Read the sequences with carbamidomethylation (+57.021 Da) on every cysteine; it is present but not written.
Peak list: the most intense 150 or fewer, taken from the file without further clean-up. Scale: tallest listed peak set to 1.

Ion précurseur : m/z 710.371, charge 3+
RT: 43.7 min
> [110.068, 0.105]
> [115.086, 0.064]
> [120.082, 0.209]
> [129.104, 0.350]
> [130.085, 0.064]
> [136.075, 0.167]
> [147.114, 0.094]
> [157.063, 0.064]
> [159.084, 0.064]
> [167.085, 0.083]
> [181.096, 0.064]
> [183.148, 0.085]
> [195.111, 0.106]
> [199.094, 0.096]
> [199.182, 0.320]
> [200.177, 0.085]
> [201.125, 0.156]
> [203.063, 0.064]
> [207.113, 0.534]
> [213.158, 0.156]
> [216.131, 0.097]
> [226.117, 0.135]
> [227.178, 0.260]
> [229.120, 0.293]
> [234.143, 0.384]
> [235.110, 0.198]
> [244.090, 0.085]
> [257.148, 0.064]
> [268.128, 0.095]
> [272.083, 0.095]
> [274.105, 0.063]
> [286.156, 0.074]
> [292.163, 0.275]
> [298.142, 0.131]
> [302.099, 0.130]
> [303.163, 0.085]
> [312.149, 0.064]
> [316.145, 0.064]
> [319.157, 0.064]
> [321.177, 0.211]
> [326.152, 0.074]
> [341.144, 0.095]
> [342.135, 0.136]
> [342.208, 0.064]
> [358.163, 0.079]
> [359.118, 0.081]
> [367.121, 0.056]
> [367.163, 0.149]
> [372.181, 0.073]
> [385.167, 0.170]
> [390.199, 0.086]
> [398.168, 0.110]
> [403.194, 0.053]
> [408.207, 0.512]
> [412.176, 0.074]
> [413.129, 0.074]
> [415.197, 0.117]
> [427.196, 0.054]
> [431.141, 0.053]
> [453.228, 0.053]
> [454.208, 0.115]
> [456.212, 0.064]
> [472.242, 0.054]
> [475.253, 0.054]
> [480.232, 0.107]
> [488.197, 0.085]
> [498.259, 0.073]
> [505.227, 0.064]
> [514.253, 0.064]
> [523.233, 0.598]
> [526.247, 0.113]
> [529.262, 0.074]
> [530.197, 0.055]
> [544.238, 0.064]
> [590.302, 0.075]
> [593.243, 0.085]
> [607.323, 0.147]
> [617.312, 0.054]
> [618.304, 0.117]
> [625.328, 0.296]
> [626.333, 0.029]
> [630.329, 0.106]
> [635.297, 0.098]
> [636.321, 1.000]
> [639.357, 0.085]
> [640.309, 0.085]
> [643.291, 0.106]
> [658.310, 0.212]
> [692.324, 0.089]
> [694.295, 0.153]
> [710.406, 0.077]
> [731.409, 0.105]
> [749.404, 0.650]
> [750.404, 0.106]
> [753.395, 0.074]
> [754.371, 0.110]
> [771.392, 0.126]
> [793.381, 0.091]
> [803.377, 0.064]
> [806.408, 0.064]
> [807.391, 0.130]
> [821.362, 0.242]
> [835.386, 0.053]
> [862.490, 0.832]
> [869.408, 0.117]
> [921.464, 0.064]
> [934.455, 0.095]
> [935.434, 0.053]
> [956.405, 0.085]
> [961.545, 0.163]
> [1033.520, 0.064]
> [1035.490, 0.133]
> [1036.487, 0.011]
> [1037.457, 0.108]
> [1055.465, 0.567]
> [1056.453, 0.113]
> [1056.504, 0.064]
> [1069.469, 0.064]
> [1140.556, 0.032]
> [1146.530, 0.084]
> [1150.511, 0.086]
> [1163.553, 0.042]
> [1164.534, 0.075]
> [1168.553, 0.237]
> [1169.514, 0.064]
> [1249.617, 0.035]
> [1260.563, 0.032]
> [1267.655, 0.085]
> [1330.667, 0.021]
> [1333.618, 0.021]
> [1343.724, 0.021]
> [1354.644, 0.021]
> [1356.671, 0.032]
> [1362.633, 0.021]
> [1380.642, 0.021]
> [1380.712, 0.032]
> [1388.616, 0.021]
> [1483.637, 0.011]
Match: SFYKVEDGELVLIIDSSSK - secure, 99%
Molecular formula: C96H153N21O33; Matched intensity: 53%; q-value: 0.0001; Order not shown by the fragments: S1-F2, K4-V5, G8-E9
Explained peaks:
imm. F 120.082
y_1-H2O 129.104
y_1-NH3 130.085
imm. Y 136.075
y_1 147.114
a_2 207.113
internal LV 213.158
y_2-H2O 216.131
internal VE 229.120
y_2 234.143
b_2 235.110
internal YK 292.163
internal EDG 302.099
y_3-H2O 303.163
y_3 321.177
y_4-H2O 390.199
b_3 398.168
y_4 408.207
internal EDGE 431.141
internal KVED 472.242
y_5-H2O 505.227
y_5 523.233
b_5-H2O 607.323
y_6-H2O 618.304
b_5 625.328
b_5 M+1 626.333
y_6 636.321
y_7 749.404
y_7 M+1 750.404
b_6 754.371
y_8 862.490
b_7 869.408
y_9 961.545
b_9-H2O 1037.457
b_9 1055.465
a_10 1140.556
b_10 1168.553
b_11-H2O 1249.617
b_12 1380.712

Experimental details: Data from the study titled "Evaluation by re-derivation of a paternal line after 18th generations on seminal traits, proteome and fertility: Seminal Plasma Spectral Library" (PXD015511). Sample from Oryctolagus cuniculus. Sample details: strain: paternal line R; material: seminal plasma; extract: 1D SDS-PAGE gel slices, in-gel trypsin digest. For digestion, trypsin was used. Recorded on TripleTOF 5600.